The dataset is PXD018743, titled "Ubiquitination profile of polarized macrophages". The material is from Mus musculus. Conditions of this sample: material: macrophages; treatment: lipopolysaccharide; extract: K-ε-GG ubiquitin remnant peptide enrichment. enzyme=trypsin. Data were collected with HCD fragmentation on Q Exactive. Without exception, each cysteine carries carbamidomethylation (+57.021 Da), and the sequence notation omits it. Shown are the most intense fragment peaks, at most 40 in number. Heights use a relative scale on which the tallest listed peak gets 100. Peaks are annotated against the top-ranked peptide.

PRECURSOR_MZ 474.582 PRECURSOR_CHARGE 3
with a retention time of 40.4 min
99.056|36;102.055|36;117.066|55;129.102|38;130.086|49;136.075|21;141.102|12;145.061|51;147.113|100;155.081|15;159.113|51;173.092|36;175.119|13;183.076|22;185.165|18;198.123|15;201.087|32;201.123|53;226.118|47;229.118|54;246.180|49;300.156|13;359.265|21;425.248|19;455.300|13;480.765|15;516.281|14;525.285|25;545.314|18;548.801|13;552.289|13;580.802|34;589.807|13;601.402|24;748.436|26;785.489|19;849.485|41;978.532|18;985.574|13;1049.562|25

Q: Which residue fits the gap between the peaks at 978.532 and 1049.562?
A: Delta = 71.030; match: alanine (A) (residue mass 71.037).

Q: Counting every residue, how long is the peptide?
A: Its length is 12 residues.

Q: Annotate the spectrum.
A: 147.113 y1 +K | 246.180 y2 +V | 359.265 y3 +L | 601.402 y4 +K[GG] | 748.436 y5 +M[Oxidation] | 849.485 y6 +T | 425.248 y6(2+) | 978.532 y7 +E | 1049.562 y8 +A | 525.285 y8(2+) | 589.807 y9(2+) +E | 145.061 b2 +GS | 129.102 y1-H2O | 130.086 y1-NH3 | 785.489 y6-CH4SO | 480.765 y7-H2O(2+) | 516.281 y8-H2O(2+) | 580.802 y9-H2O(2+) | 226.118 b3-H2O | 117.066 a2 | 173.092 int(EA-CO) | 183.076 int(EA-H2O) | 201.087 int(EA) | 201.123 int(VE-CO) | 229.118 int(VE) | 300.156 int(VEA) | 455.300 int(K[GG]LV) | 102.055 E immonium

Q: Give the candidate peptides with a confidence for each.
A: GSVEAETM[Oxidation]K[GG]LVK (confidence 99%)

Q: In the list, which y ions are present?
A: y1, y2, y3, y4, y5, y6, y7, y8 and y9.

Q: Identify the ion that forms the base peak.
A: The signal at m/z 147.113 is annotated y1: the last residue (K), charge 1+.

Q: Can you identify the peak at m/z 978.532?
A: That peak, m/z 978.532, is y7: the last 7 residues (ETMKLVK), charge 1+.